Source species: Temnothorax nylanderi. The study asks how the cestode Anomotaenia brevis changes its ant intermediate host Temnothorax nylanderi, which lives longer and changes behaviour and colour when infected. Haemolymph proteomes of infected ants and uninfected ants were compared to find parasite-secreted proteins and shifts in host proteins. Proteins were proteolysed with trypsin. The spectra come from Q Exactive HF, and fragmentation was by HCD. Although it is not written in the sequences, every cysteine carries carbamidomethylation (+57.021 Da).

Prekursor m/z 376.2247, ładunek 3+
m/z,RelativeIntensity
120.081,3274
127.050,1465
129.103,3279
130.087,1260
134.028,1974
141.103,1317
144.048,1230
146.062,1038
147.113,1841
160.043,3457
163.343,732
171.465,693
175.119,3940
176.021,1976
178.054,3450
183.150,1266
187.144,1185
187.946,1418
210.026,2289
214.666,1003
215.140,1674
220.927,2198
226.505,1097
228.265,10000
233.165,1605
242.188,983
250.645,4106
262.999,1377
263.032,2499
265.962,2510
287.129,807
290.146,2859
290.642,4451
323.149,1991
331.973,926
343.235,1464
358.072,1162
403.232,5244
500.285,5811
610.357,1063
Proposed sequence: KITIGNPLDR
Assignment confidence: 99%
PTMs: none; Calculated monoisotopic mass: 1125.6506 Da; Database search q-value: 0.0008; Measured neutral mass: 1125.652 Da; Order not shown by the fragments: K1-I2, I4-N6
Explained peaks: 175.119 [y1], 242.188 [b2], 250.645 [y4^2+], 290.146 [y2], 343.235 [b3], 403.232 [y3], 500.285 [y4], 610.357 [b6-NH3]